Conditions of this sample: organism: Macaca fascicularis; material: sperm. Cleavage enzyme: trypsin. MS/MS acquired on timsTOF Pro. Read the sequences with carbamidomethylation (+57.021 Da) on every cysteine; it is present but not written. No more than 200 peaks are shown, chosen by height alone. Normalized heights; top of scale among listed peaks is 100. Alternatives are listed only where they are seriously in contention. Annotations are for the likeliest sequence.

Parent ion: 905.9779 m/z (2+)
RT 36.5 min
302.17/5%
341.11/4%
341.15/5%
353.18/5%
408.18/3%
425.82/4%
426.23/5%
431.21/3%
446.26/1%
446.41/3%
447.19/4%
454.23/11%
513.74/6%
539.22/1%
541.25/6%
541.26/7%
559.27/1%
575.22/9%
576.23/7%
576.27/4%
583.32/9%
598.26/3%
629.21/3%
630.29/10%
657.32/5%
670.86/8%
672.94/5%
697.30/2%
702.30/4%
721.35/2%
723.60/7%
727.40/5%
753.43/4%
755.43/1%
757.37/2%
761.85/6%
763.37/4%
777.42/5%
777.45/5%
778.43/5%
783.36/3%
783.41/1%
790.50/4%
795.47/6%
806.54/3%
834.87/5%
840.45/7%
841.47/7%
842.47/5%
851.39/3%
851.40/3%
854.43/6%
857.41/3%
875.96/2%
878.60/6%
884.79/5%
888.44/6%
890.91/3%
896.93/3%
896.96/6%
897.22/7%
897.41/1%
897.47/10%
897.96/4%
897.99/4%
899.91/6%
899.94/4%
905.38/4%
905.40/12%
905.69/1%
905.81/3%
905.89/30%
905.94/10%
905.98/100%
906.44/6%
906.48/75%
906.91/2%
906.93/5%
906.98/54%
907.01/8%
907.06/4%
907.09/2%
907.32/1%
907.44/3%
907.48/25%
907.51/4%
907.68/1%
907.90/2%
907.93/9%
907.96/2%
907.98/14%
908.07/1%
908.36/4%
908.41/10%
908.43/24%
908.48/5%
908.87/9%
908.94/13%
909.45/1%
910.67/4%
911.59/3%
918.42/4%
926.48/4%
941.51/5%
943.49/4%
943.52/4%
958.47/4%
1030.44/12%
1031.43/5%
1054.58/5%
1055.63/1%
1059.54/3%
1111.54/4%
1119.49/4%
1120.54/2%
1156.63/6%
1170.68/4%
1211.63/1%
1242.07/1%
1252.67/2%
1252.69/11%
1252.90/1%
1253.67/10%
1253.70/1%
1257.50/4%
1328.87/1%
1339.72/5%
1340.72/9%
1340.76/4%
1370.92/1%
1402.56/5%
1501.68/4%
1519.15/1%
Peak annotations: b3-H2O+ 341.15, b4-H2O+ 454.23, b5-H2O+ 541.26, b5+ 559.27, y5+ 583.32, y7+ 753.43, b7+ 757.37, y15++ 777.45, b15++ 783.41, y8+ 840.45, y16++ 841.47, parent-H2O++ 896.96, parent-NH3++ 897.47, parent++ 905.98, parent++ iso1 906.48, parent++ iso2 906.98, y9+ 941.51, y10+ 1054.58, y12+ 1252.69, y12+ iso1 1253.70, y13+ 1339.72
Potential peptides:
1. EQTLSPTITSGLHSIAR (confident, 99%)
Elemental formula: C77H131N23O27 | Calculated monoisotopic mass: 1809.9585 Da | Precursor error: -9.5 ppm | Matched intensity: 37% | Observed mass: 1809.941 Da